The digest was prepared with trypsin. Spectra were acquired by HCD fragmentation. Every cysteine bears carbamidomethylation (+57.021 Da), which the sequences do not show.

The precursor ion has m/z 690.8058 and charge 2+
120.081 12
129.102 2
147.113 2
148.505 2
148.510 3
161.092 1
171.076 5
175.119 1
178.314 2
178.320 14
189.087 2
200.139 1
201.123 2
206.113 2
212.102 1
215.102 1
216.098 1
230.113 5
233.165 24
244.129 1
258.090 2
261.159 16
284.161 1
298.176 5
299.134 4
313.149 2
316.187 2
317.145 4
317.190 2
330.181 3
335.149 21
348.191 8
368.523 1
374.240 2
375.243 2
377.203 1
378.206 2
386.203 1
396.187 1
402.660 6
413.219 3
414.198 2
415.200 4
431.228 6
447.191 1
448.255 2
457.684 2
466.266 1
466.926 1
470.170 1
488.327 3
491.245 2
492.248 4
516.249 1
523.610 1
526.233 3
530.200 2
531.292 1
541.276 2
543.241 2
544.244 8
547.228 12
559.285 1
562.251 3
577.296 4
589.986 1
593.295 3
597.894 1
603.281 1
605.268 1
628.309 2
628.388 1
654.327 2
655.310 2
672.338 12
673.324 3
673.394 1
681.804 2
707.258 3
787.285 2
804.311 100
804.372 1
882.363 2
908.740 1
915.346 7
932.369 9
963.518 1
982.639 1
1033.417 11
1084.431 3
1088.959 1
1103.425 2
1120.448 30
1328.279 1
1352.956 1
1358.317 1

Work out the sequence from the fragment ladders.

For precursor m/z 690.8058 and charge 2+: neutral mass 1379.597 Da.

The y-ion series, read from the C-terminus, with a start of 19.018 (water plus a proton):
y1 175.119: +156.101 = R
y2 335.149: +160.030 = C(+57.02)
y4 547.228: +212.079 = a mass that would fit D + P
y5 707.258: +160.030 = C(+57.02)
y6 804.311: +97.053 = P
y7 932.369: +128.058 = Q
y8 1033.417: +101.048 = T
y9 1120.448: +87.031 = S
Remaining mass between the last y ion and MH+: 260.16 = a mass that would fit F + L/I

b-ion ladder, read starting at the N-terminus, from a single proton (1.007):
b2 261.159: +260.152 = a mass that would fit F + L/I
b3 348.191: +87.032 = S
b5 577.296: +229.105 = a mass that would fit Q + T

Result: (260.152 Da)STQPC(212.079 Da)CR, incomplete where a mass is shown.

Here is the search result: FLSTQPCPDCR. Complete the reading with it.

FL weighs 260.152, for the gap of 260.152.
PD weighs 212.080, for the gap of 212.079.
Calculated mass 1379.596 Da; observed 1379.597 Da.

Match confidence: high, 99%
Matched peaks:
- 120.08: imm. F
- 161.09: internal ST-CO
- 171.08: internal ST-H2O
- 175.12: y1
- 189.09: internal ST
- 201.12: internal LS
- 212.10: internal TQ-H2O
- 230.11: internal TQ
- 233.17: a2
- 258.09: internal PC
- 261.16: b2
- 299.13: internal STQ-H2O
- 317.15: internal STQ
- 330.18: b3-H2O
- 335.15: y2
- 348.19: b3
- 402.66: y6^2+
- 414.20: internal STQP
- 431.23: b4-H2O
- 457.68: y7-H2O^2+
- 470.17: internal PCPD
- 530.20: y4-NH3
- 547.23: y4
- 559.29: b5-H2O
- 577.30: b5
- 681.80: parent-H2O^2+
- 707.26: y5
- 787.29: y6-NH3
- 804.31: y6
- 915.35: y7-NH3
- 932.37: y7
- 1033.42: y8
- 1103.43: y9-NH3
- 1120.45: y9